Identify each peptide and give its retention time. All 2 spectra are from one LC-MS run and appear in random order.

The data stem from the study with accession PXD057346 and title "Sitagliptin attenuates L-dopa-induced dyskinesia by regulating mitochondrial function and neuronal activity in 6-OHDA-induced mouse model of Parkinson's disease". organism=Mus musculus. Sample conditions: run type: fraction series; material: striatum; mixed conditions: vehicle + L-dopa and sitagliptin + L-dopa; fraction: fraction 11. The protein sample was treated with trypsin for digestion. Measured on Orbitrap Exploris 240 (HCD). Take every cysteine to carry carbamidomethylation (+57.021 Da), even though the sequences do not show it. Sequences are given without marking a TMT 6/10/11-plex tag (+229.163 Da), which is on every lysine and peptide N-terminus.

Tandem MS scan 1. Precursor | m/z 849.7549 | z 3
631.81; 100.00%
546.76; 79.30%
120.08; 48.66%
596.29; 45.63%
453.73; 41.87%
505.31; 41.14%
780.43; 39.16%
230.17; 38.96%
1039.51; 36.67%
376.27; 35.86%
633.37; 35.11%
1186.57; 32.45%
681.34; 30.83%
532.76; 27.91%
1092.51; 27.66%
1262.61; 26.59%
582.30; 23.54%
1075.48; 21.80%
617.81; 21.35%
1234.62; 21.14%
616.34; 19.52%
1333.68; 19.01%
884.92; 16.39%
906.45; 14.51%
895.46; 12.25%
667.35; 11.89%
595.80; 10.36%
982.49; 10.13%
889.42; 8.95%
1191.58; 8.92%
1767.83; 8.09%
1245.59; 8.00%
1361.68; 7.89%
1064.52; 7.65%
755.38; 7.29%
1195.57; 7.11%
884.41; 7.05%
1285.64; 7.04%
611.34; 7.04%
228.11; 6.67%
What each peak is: y1 (376.27); y2 (505.31); y3 (633.37); y4 (780.43); y5 (895.46); y6 (982.49); y7 (1039.51); y8 (1186.57); y9 (1285.64); b5 (906.45); b5^2 (453.73); b7 (1092.51); b7^2 (546.76); b8 (1191.58); b8^2 (596.29); b9 (1262.61); b9^2 (631.81); b10 (1361.68); b10^2 (681.34); b14 (1767.83); b14^2 (884.41); y3-17 (616.34); b3-17 (611.34); b5-17 (889.42); b7-17 (1075.48); b9-17 (1245.59); a7 (1064.52); a9 (1234.62); a10 (1333.68); immonium F (120.08); tag ion (230.17)
Possible sequences: {"QNRYDGQ(deam)VAVFGSDFQEK": "95%"}
RT: 63.7 min

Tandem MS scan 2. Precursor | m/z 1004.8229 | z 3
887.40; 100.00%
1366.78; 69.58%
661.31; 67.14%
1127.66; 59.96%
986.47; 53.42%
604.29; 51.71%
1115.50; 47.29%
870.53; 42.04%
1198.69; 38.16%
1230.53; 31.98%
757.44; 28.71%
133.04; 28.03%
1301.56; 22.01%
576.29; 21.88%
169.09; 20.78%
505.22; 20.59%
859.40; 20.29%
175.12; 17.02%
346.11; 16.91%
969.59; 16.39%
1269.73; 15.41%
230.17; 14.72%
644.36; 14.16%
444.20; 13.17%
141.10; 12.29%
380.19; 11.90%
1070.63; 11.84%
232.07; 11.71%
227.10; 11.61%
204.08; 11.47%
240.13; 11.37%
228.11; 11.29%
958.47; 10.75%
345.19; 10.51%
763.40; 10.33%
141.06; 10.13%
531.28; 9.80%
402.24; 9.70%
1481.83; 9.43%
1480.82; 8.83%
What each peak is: y1 (175.12); y3 (402.24); y4 (531.28); y5 (644.36); y6 (757.44); y7 (870.53); y8 (969.59); y9 (1070.63); y10 (1127.66); y11 (1198.69); y12 (1269.73); y13 (1366.78); y14 (1480.82); b1 (345.19); b2 (505.22); b3 (604.29); b4 (661.31); b6 (887.40); b7 (986.47); b8 (1115.50); b9 (1230.53); b10 (1301.56); a3 (576.29); a6 (859.40); a7 (958.47); internal-PA-28 (141.10); internal-PA (169.09); internal-AC-28 (204.08); internal-PE (227.10); internal-AC (232.07); internal-PAA (240.13); internal-CAN (346.11); immonium C(cam) (133.04); tag ion (230.17); y14 M+1 (1481.83)
Possible sequences: {"DCVGPEVEN(deam)ACANPAAGTVILLENLR": "99%"}
RT: 110.6 min